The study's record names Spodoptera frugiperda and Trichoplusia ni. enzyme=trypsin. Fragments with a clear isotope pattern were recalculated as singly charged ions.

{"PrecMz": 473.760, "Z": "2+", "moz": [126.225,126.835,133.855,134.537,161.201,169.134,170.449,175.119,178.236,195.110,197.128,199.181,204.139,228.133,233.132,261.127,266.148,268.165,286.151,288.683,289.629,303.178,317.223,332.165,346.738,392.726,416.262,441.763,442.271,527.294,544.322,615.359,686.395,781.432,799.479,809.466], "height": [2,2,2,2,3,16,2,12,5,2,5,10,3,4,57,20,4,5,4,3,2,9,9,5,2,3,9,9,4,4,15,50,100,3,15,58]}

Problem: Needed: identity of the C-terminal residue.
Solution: Arginine, i.e. R.

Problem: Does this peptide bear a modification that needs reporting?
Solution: Yes (oxidation on M1).

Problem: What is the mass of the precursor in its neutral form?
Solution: Evaluating 2 × (m/z − 1.00728) gives 945.505 Da.

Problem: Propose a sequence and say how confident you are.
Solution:
1. M[Oxidation]LAAQIQR (0.99)

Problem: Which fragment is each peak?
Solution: y1 = 175.119, b2-CH4SO = 197.128, a2 = 233.132, b2 = 261.127, b3-CH4SO = 268.165, y2-NH3 = 286.151, y2 = 303.178, b3 = 332.165, y3 = 416.262, precursor-CH4SO++ = 441.763, y4-NH3 = 527.294, y4 = 544.322, y5 = 615.359, y6 = 686.395, y7 = 799.479

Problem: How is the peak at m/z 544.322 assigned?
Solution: The peak at m/z 544.322 is y4: the last 4 residues (QIQR), charge 1+.